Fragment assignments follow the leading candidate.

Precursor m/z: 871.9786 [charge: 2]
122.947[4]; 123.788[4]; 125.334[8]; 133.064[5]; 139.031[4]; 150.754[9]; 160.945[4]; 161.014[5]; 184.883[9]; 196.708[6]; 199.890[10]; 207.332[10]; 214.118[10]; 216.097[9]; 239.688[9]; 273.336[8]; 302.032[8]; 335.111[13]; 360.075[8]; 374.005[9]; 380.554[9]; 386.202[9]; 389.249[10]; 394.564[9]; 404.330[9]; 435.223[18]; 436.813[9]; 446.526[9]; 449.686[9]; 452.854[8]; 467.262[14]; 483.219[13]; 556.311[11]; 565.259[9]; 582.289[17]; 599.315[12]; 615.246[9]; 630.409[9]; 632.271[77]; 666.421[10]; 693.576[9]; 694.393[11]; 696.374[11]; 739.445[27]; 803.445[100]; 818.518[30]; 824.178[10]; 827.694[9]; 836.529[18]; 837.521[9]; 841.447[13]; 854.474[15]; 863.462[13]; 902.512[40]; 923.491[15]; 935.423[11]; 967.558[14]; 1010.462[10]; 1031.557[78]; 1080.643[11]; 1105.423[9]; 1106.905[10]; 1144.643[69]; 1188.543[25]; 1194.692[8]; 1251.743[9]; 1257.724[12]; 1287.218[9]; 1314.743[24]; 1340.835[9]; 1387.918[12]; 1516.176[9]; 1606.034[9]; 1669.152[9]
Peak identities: 389.25 = y3+ +TLR; 803.45 = y7+; 902.51 = y8+ +V; 1031.56 = y9+ +E; 1144.64 = y10+ +I; 1257.72 = y11+ +L; 1314.74 = y12+ +G; 214.12 = b2+ +VN; 599.32 = b6+; 841.45 = b8+ +IE; 739.45 = y7-CH4SO+; 967.56 = y9-CH4SO+; 1080.64 = y10-CH4SO+; 582.29 = b6-NH3+; 694.39 = b7-H2O+; 923.49 = b9-NH3+; 863.46 = parent-NH3++; 386.20 = NTGL internal
Possible peptides: {"VNNTGLIEVPM(ox)GITLR": "99%"}
Chemical formula: C75H131N21O24S | Precursor error: +1.7 ppm | Backbone bonds with an ion: 8 of 15 | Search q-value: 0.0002 | Organism: Dehalococcoides mccartyi | Measured neutral mass: 1741.943 Da | Order taken from the database: V1-N2, N3-T4, P10-I13, T14-R16

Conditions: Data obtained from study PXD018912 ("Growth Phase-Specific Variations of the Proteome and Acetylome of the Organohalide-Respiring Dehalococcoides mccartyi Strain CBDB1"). Material from Dehalococcoides mccartyi CBDB1 was analysed. Sample conditions: strain: CBDB1; material: cells; medium: carbonate-buffered synthetic medium with acetate, hydrogen and 1,2,3-trichlorobenzene. The proteins had been digested by trypsin.